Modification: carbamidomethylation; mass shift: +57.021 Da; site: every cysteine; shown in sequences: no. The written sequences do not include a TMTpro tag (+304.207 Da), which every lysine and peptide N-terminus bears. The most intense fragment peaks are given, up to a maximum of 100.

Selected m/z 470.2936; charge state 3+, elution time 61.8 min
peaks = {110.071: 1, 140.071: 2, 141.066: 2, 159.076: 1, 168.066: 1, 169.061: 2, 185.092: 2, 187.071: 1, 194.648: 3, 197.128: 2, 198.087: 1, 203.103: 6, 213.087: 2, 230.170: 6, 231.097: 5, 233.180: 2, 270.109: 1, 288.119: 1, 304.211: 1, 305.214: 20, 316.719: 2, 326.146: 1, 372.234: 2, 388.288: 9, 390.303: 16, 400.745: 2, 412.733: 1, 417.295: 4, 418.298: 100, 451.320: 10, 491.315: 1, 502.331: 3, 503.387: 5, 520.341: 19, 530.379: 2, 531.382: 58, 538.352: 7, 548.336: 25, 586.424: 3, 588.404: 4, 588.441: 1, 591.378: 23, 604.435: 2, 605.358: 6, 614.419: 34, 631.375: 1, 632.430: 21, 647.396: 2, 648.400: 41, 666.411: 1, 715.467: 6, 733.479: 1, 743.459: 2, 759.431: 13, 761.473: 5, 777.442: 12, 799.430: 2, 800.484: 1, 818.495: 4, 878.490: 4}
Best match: LITEGAS[Dehydrated]K (0.90)
Mods: dehydration on S7; Molecular formula: C51[13C]14H111N11[15N]4O18; Theoretical neutral mass: 1407.8583 Da; Precursor error: +0.5 ppm; Explained intensity: 81%; Bond coverage: 7 of 7; Species: Rattus norvegicus
Ions assigned: 451.320 [y1+] | 520.341 [y2+] | 591.378 [y3+] | 648.400 [y4+] | 777.442 [y5+] | 878.490 [y6+] | 418.298 [b1+] | 531.382 [b2+] | 632.430 [b3+] | 761.473 [b4+] | 818.495 [b5+] | 502.331 [y2-H2O+] | 631.375 [y4-NH3+] | 759.431 [y5-H2O+] | 614.419 [b3-H2O+] | 743.459 [b4-H2O+] | 800.484 [b5-H2O+] | 390.303 [a1+] | 503.387 [a2+] | 604.435 [a3+] | 733.479 [a4+] | 141.066 [internal AS[Dehydrated]] | 159.076 [internal EG-CO] | 169.061 [internal EG-H2O] | 187.071 [internal EG] | 198.087 [internal GAS[Dehydrated]] | 203.103 [internal TE-CO] | 213.087 [internal TE-H2O] | 231.097 [internal TE] | 270.109 [internal TEG-H2O] | 288.119 [internal TEG] | 305.214 [cleaved tag]

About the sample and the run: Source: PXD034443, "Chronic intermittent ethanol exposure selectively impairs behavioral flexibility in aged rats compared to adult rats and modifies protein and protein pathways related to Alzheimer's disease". Species: Rattus norvegicus. Sample conditions: material: hippocampus; time: young adult (8 weeks old at start); tmt mix: ethanol gavage and water gavage rats; fraction: 8. Protease used: trypsin. Instrument of acquisition: Q Exactive HF.